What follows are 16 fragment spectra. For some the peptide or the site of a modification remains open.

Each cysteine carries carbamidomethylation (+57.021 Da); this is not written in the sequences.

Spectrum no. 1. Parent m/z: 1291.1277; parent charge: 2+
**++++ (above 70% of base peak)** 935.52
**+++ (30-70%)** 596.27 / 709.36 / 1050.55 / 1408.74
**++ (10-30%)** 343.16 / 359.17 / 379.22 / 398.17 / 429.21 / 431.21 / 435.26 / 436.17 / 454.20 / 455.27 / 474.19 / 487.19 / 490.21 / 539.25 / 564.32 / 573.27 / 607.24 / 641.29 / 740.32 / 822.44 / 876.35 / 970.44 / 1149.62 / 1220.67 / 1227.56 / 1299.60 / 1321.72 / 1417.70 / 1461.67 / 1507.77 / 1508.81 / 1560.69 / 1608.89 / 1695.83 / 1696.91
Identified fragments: 379.22 -> y3; 539.25 -> y4; 596.27 -> y5; 709.36 -> y6; 822.44 -> y7; 935.52 -> y8; 1050.55 -> y9; 1149.62 -> y10; 1220.67 -> y11; 1321.72 -> y12; 1408.74 -> y13; 1507.77 -> y14; 1608.89 -> y15; 398.17 -> b4-H2O; 740.32 -> b7-H2O; 343.16 -> QDV internal; 474.19 -> TEQD internal
Suggested sequence: GQTEQDVQSTVSTAVDLLLGCFGR 99%
Modifications: only the fixed ones; Theoretical neutral mass: 2580.2490 Da; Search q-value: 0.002; Protein match: Arginase (ARG1, A0A671WQ21); Measured neutral mass: 2580.241 Da

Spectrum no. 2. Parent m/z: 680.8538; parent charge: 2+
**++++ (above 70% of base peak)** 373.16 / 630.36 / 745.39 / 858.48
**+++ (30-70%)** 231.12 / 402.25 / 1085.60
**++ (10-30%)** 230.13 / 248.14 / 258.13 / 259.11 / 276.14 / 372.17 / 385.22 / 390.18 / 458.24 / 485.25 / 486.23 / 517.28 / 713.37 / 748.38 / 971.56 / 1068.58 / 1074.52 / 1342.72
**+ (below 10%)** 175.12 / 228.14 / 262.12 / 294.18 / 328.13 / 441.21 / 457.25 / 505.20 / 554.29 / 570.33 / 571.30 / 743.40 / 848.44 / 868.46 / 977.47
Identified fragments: 175.12 -> y1; 402.25 -> y3; 517.28 -> y4; 630.36 -> y5; 745.39 -> y6; 858.48 -> y7; 971.56 -> y8; 1085.60 -> y9; 276.14 -> b2; 390.18 -> b3; 385.22 -> y3-NH3; 1068.58 -> y9-NH3; 258.13 -> b2-H2O; 259.11 -> b2-NH3; 372.17 -> b3-H2O; 373.16 -> b3-NH3; 485.25 -> b4-H2O; 486.23 -> b4-NH3; 713.37 -> b6-H2O; 248.14 -> a2; 228.14 -> NL internal; 262.12 -> FN internal
Suggested sequence: QFNLLDIDNLR 99%
Modifications: none; Theoretical neutral mass: 1359.7147 Da; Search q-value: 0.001; Protein match: 1,4-alpha-glucan branching enzyme (GBE1, A0A671V463); Measured neutral mass: 1359.693 Da

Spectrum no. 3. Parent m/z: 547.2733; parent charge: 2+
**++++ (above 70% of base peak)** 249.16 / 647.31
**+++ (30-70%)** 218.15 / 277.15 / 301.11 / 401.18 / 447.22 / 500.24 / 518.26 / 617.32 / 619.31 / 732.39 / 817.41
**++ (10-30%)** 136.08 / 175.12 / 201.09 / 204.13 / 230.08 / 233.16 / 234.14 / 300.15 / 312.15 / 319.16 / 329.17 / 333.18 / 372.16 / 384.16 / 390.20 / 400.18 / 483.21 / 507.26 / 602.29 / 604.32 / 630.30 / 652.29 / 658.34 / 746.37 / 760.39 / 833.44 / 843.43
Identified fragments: 218.15 -> y2; 333.18 -> y3; 390.20 -> y4; 447.22 -> y5; 518.26 -> y6; 617.32 -> y7; 746.37 -> y8; 817.41 -> y9; 277.15 -> b2; 500.24 -> y6-H2O; 249.16 -> a2; 201.09 -> AE internal; 230.08 -> GGD internal; 300.15 -> AEV internal; 301.11 -> AGGD internal; 136.08 -> imm Y
Suggested sequence: YLAEVAGGDAK 99%
Modifications: none; Theoretical neutral mass: 1092.5451 Da; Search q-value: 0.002; Protein match: 14-3-3 domain-containing protein (ywhaq, A0A671YPV9); Measured neutral mass: 1092.532 Da

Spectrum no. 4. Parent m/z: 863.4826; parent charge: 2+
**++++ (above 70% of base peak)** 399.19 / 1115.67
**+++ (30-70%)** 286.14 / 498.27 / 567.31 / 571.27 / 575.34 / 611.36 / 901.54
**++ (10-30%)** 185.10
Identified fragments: 575.34 -> y4; 901.54 -> y7; 1115.67 -> y9; 185.10 -> b2; 399.19 -> b4; 498.27 -> b5; 611.36 -> b6; 286.14 -> AVD internal
Suggested sequence: (+42.01)-AAVDVIVDNLVTLWR 90%
Modifications: acetylation on the N-terminus; Theoretical neutral mass: 1724.9461 Da; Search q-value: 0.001; Protein match: Fat storage inducing transmembrane protein 2 (FITM2, A0A671UZ68); Measured neutral mass: 1724.951 Da

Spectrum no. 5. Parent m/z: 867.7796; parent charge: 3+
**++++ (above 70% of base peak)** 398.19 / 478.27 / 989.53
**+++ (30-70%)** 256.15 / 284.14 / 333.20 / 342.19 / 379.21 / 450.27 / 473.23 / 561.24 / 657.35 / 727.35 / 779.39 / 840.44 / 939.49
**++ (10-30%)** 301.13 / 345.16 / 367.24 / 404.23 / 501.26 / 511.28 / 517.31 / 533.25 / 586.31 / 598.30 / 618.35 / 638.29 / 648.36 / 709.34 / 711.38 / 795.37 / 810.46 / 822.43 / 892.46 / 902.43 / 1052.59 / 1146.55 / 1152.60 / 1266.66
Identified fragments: 333.20 -> y2; 404.23 -> y3; 517.31 -> y4; 648.36 -> y5; 779.39 -> y6; 892.46 -> y7; 989.53 -> y8; 1152.60 -> y9; 1266.66 -> y10; 727.35 -> b7; 840.44 -> b8; 939.49 -> b9; 1052.59 -> b10; 379.21 -> b4-H2O; 478.27 -> b5-H2O; 638.29 -> b6-H2O; 709.34 -> b7-H2O; 822.43 -> b8-H2O; 256.15 -> PW-CO internal; 284.14 -> PW internal; 301.13 -> WN internal; 342.19 -> PLM internal; 345.16 -> CAI internal; 398.19 -> PWN internal; 561.24 -> PWNY internal; 586.31 -> PLMML internal; 598.30 -> PIGVCA internal; 657.35 -> PLMMLA internal
Suggested sequence: EPIGVCAIVIPWNYPLMMLAWK 75%; alternatively EPLGVCAIVIPWNYPLMMLAWK 20%
I/L variants: identical fragment masses.
Measured neutral mass: 2600.317 Da

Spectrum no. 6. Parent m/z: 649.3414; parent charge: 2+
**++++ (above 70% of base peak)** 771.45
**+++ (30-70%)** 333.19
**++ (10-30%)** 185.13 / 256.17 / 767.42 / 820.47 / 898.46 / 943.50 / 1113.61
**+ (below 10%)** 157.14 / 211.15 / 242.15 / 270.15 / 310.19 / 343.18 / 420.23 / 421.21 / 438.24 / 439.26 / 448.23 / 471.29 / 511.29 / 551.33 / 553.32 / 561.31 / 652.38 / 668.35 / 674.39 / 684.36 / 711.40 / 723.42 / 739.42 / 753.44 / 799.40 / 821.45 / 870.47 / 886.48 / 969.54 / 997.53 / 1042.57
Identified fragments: 333.19 -> y3; 448.23 -> y4; 561.31 -> y5; 674.39 -> y6; 771.45 -> y7; 886.48 -> y8; 943.50 -> y9; 1042.57 -> y10; 1113.61 -> y11; 185.13 -> b2; 256.17 -> b3; 753.44 -> y7-H2O; 157.14 -> a2; 211.15 -> PL internal; 439.26 -> DPLL internal
Suggested sequence: AIAVGDPLLDGTR 99%
Modifications: none; Theoretical neutral mass: 1296.7038 Da; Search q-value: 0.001; Protein match: Aldehyde dehydrogenase 9 family, member A1a, tandem duplicate 1 (ALDH9A1, A0A671UY79); Measured neutral mass: 1296.668 Da

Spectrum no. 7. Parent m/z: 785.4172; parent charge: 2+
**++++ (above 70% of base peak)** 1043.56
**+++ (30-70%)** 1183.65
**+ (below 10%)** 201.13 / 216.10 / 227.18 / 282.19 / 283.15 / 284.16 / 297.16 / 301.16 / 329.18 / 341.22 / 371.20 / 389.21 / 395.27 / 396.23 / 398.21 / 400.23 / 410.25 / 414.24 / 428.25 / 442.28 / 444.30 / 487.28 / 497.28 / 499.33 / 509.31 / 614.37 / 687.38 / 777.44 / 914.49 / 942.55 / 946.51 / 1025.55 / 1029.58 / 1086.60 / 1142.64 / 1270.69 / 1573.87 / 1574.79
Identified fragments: 444.30 -> y4; 946.51 -> y9; 1043.56 -> y10; 1142.64 -> y11; 227.18 -> b2; 341.22 -> b3; 428.25 -> b4; 1025.55 -> y10-H2O; 410.25 -> b4-H2O; 509.31 -> b5-H2O; 283.15 -> NSV-H2O internal; 284.16 -> SVP internal; 301.16 -> NSV internal; 371.20 -> SVPS internal; 398.21 -> NSVP internal; 414.24 -> LNSV internal
Suggested sequence: LLNSVPSSVNDVLGR 90%
Modifications: none; Theoretical neutral mass: 1568.8522 Da; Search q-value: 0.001; Protein match: Glycerate kinase (GLYCTK, A0A671W8V3); Measured neutral mass: 1568.820 Da

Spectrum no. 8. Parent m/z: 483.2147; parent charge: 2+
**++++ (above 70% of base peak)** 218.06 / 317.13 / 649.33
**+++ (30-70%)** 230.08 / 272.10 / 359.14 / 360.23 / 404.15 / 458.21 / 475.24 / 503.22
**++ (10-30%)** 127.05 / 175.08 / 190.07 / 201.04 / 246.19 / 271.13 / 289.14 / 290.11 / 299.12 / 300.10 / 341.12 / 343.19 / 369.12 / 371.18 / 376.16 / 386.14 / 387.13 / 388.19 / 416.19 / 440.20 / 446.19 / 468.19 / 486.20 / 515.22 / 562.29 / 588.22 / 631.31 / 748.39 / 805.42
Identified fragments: 246.19 -> y2; 360.23 -> y3; 475.24 -> y4; 562.29 -> y5; 649.33 -> y6; 748.39 -> y7; 805.42 -> y8; 218.06 -> b2; 317.13 -> b3; 404.15 -> b4; 343.19 -> y3-NH3; 631.31 -> y6-H2O; 299.12 -> b3-H2O; 386.14 -> b4-H2O; 588.22 -> b6-H2O; 190.07 -> a2; 289.14 -> a3; 175.08 -> SS internal; 230.08 -> DN internal; 290.11 -> SSD internal; 416.19 -> SDNV internal
Suggested sequence: CGVSSDNVK 99%
Modifications: only the fixed ones; Theoretical neutral mass: 964.4284 Da; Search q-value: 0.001; Protein match: Malate dehydrogenase (MDH1, A0A671TE49); Measured neutral mass: 964.415 Da

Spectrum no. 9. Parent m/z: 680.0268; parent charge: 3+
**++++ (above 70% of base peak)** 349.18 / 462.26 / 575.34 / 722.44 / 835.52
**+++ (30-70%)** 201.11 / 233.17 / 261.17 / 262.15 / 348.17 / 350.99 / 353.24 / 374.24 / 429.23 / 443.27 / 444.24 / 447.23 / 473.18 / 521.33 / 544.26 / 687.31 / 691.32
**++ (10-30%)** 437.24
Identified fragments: 262.15 -> y2; 349.18 -> y3; 462.26 -> y4; 575.34 -> y5; 722.44 -> y6; 835.52 -> y7; 348.17 -> b3; 447.23 -> b4; 691.32 -> b6; 444.24 -> y4-H2O; 201.11 -> b2-H2O; 429.23 -> b4-H2O; 233.17 -> LF-CO internal; 261.17 -> LF internal
Suggested sequence: FAEVEDVVNSILFLLSDK 90%
Modifications: none; Theoretical neutral mass: 2037.0670 Da; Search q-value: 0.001; Protein match: Dicarbonyl/L-xylulose reductase (DCXR, A0A671V8J5); Measured neutral mass: 2037.059 Da

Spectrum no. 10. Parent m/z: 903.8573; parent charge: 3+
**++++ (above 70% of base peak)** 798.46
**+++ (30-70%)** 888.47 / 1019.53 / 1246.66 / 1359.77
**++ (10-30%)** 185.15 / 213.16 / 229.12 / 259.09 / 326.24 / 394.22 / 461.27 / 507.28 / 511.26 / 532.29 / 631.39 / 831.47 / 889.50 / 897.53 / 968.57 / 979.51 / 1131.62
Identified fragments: 798.46 -> y6; 897.53 -> y7; 968.57 -> y8; 1131.62 -> y9; 1246.66 -> y10; 1359.77 -> y11; 213.16 -> b2; 326.24 -> b3; 229.12 -> LD internal; 511.26 -> PYLH internal
Suggested sequence: LVLASGPIGIMQAVLDYAVPYLHIR 90%
Modifications: none; Theoretical neutral mass: 2708.5088 Da; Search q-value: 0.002; Protein match: Isovaleryl-CoA dehydrogenase, mitochondrial (IVD, A0A671YL62); Measured neutral mass: 2708.550 Da

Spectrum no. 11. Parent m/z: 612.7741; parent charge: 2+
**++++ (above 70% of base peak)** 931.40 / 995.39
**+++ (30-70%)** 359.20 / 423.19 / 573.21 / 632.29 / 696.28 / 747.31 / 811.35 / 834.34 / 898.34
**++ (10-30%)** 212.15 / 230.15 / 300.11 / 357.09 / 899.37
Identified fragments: 423.19 -> y3; 696.28 -> y6; 898.34 -> y8; 995.39 -> y9; 632.29 -> y6-CH4SO; 747.31 -> y7-CH4SO; 834.34 -> y8-CH4SO; 931.40 -> y9-CH4SO; 300.11 -> PSD internal; 573.21 -> PSDSAD internal
Suggested sequence: KTPSDSADM(+15.99)EK 90%
Modifications: oxidation on M9; Theoretical neutral mass: 1223.5340 Da; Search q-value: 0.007; Protein match: Bifunctional purine biosynthesis protein ATIC (ATIC, A0A671X2J0); Measured neutral mass: 1223.534 Da

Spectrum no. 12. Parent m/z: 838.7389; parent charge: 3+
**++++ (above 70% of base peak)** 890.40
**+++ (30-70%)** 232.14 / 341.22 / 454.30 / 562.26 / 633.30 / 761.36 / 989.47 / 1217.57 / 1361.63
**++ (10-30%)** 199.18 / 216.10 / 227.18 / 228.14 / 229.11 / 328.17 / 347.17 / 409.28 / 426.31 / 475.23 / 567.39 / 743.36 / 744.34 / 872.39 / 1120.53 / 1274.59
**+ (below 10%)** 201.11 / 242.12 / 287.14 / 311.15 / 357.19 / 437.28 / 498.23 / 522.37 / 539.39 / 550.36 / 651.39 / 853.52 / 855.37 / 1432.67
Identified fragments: 232.14 -> y2; 347.17 -> y3; 475.23 -> y4; 562.26 -> y5; 633.30 -> y6; 761.36 -> y7; 890.40 -> y8; 989.47 -> y9; 1120.53 -> y10; 1217.57 -> y11; 1274.59 -> y12; 1361.63 -> y13; 1432.67 -> y14; 227.18 -> b2; 341.22 -> b3; 454.30 -> b4; 567.39 -> b5; 853.52 -> b8; 743.36 -> y7-H2O; 744.34 -> y7-NH3; 872.39 -> y8-H2O; 437.28 -> b4-NH3; 550.36 -> b5-NH3; 199.18 -> a2; 426.31 -> a4; 216.10 -> SQ internal; 228.14 -> LN internal; 229.11 -> PM internal; 242.12 -> SGP internal; 287.14 -> SQA internal; 328.17 -> PMV internal
Suggested sequence: LLNLLSQAQTASGPMVEQASQDGR 99%
Modifications: none; Theoretical neutral mass: 2513.2544 Da; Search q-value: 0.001; Protein match: Apolipoprotein A-II (apoa2, A0A671WM58); Measured neutral mass: 2513.195 Da

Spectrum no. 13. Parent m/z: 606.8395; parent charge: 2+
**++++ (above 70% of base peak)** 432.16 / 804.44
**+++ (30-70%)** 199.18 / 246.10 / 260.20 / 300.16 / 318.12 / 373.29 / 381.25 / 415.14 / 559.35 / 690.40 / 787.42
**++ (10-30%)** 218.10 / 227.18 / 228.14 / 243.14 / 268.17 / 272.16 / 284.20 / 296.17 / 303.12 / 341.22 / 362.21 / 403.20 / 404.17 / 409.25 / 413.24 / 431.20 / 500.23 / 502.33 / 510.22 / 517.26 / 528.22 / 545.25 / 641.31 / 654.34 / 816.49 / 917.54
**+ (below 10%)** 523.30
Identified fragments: 260.20 -> y2; 373.29 -> y3; 502.33 -> y4; 559.35 -> y5; 690.40 -> y6; 804.44 -> y7; 917.54 -> y8; 296.17 -> b3; 409.25 -> b4; 523.30 -> b5; 654.34 -> b6; 787.42 -> y7-NH3; 268.17 -> a3; 381.25 -> a4; 199.18 -> LI-CO internal; 218.10 -> NM-CO internal; 227.18 -> LI internal; 228.14 -> IN internal; 243.14 -> EI internal; 246.10 -> NM internal; 300.16 -> GEI internal; 303.12 -> NMG internal; 318.12 -> MGE internal; 341.22 -> LIN internal; 431.20 -> MGEI internal; 432.16 -> NMGE internal
Suggested sequence: (-17.03)-QALINMGEILK 99%
Modifications: cyclisation to pyroglutamate on the N-terminus; Theoretical neutral mass: 1211.6584 Da; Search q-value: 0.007; Protein match: 2-iminobutanoate/2-iminopropanoate deaminase (RIDA, A0A671TWX8); Measured neutral mass: 1211.664 Da

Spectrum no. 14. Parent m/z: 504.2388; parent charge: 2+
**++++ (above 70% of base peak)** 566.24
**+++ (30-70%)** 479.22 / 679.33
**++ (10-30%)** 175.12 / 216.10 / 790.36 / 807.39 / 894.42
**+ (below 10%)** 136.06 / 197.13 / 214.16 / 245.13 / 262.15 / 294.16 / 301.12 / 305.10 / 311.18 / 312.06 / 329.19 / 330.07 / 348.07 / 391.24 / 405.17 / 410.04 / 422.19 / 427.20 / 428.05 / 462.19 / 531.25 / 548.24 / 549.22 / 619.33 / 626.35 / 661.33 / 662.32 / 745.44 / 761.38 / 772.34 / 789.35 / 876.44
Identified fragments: 175.12 -> y1; 262.15 -> y2; 422.19 -> y3; 479.22 -> y4; 566.24 -> y5; 679.33 -> y6; 807.39 -> y7; 894.42 -> y8; 329.19 -> b3; 245.13 -> y2-NH3; 405.17 -> y3-NH3; 462.19 -> y4-NH3; 548.24 -> y5-H2O; 549.22 -> y5-NH3; 661.33 -> y6-H2O; 790.36 -> y7-NH3; 311.18 -> b3-H2O; 216.10 -> SQ internal
Suggested sequence: LSQISGCSR 99%
Modifications: only the fixed ones; Theoretical neutral mass: 1006.4866 Da; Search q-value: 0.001; Protein match: L-2-hydroxyglutarate dehydrogenase, mitochondrial (L2HGDH, A0A671X3U8); Measured neutral mass: 1006.463 Da

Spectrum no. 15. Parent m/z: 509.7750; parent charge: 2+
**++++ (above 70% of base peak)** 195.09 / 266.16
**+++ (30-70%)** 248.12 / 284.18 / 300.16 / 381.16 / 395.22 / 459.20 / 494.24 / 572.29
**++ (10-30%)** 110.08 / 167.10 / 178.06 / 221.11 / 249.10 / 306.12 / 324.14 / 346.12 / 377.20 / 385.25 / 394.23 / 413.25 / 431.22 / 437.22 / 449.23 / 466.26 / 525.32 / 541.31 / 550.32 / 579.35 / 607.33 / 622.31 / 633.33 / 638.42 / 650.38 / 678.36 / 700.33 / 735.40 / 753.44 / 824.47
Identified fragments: 284.18 -> y2; 525.32 -> y4; 638.42 -> y5; 753.44 -> y6; 824.47 -> y7; 195.09 -> b2; 381.16 -> b4; 494.24 -> b5; 607.33 -> b6; 735.40 -> b7; 394.23 -> y3-H2O; 395.22 -> y3-NH3; 248.12 -> b3-H2O; 167.10 -> a2; 466.26 -> a5; 300.16 -> ADL internal; 324.14 -> HAD internal; 413.25 -> ADLL internal; 437.22 -> HADL internal
Suggested sequence: GHADLLQHK 99%
Modifications: none; Theoretical neutral mass: 1017.5356 Da; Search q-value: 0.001; Measured neutral mass: 1017.535 Da

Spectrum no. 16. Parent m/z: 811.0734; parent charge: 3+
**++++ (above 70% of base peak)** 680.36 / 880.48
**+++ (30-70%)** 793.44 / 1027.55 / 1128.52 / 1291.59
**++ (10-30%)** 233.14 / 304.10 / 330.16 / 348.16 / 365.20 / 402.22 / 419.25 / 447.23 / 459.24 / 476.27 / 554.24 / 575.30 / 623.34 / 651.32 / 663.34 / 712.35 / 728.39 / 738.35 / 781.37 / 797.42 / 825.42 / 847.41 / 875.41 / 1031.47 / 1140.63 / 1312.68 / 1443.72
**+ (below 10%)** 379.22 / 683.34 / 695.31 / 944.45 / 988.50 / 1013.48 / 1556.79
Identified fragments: 419.25 -> y3; 476.27 -> y4; 623.34 -> y5; 680.36 -> y6; 793.44 -> y7; 880.48 -> y8; 1027.55 -> y9; 1140.63 -> y10; 1312.68 -> y12; 1443.72 -> y13; 1556.79 -> y14; 348.16 -> b3; 738.35 -> b6; 875.41 -> b7; 988.50 -> b8; 1291.59 -> b11; 402.22 -> y3-NH3; 459.24 -> y4-NH3; 663.34 -> y6-NH3; 330.16 -> b3-H2O; 233.14 -> a2; 847.41 -> a7; 304.10 -> MGD internal; 365.20 -> VQH internal; 379.22 -> QHI internal; 447.23 -> PSYV internal; 712.35 -> PSYVQH internal
Suggested sequence: YPSYVQHIMGDIFSLGFGPFR 99%
Modifications: none; Theoretical neutral mass: 2430.1831 Da; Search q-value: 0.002; Protein match: Urocanate hydratase (UROC1, A0A671W113); Measured neutral mass: 2430.198 Da

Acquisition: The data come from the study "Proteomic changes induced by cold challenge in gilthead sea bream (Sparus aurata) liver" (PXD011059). Source organism: Sparus aurata. The peptides result from digestion with trypsin. Data were collected on Q-Tof Ultima.